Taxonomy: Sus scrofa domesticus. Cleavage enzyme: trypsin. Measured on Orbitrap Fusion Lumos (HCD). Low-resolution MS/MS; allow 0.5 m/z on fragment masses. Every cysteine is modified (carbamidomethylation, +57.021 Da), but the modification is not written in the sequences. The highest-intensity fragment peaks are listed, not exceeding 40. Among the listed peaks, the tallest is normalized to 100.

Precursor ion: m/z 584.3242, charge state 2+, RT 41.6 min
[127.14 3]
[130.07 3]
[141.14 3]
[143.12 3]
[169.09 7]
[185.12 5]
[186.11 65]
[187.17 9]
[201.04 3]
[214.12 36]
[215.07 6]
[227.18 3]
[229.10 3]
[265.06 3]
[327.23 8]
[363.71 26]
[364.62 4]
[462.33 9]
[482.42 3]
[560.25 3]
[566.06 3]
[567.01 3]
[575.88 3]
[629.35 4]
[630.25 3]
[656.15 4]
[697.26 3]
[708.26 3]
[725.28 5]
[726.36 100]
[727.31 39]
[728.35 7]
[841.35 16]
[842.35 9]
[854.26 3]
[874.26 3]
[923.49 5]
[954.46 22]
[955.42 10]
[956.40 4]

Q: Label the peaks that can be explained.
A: 726.36: y6 | 186.11: a2 | 727.31: y6+i | 214.12: b2 | 363.71: y6^2 | 954.46: y8 | 841.35: y7 | 955.42: y8+i | 842.35: y7+i | 327.23: b3 | 185.12: y1 | 629.35: y5

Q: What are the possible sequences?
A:
#1 NVIDPPIYAR[+10.0083] 0.99

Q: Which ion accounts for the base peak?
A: The peak at m/z 726.36 is assigned to y6, which represents the last 6 residues (PPIYAR), charge 1+.